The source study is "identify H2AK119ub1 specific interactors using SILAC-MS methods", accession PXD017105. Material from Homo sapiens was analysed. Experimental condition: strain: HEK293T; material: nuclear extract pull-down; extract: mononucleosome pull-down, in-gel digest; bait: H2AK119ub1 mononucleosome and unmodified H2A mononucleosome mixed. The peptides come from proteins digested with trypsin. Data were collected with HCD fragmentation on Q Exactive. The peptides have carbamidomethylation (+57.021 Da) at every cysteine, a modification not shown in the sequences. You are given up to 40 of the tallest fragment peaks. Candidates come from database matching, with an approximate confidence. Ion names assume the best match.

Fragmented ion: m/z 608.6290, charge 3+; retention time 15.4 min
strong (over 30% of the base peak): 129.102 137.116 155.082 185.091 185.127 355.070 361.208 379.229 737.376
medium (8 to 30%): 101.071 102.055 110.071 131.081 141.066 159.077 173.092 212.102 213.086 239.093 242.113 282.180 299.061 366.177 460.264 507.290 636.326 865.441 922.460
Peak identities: y1 = 185.127; y2 = 282.180; y3 = 379.229; y4 = 507.290; y5 = 636.326; y6 = 737.376; y8 = 865.441; y9 = 922.460; a1 = 102.055; a2 = 173.092; int. GT-CO = 131.081; int. GT-H2O = 141.066; int. GT = 159.077; imm. Q = 101.071
Best candidate: EAAGTTAAAGTGGATEQPPR[Label:13C(6)15N(4)] (0.90)
Molecular formula: C67[13C]6H120N20[15N]4O30; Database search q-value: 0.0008; Protein: U4/U6.U5 tri-snRNP-associated protein 1 (SART1, O43290); Location: 12-31; Species: Homo sapiens; Neutral mass: 1822.865 Da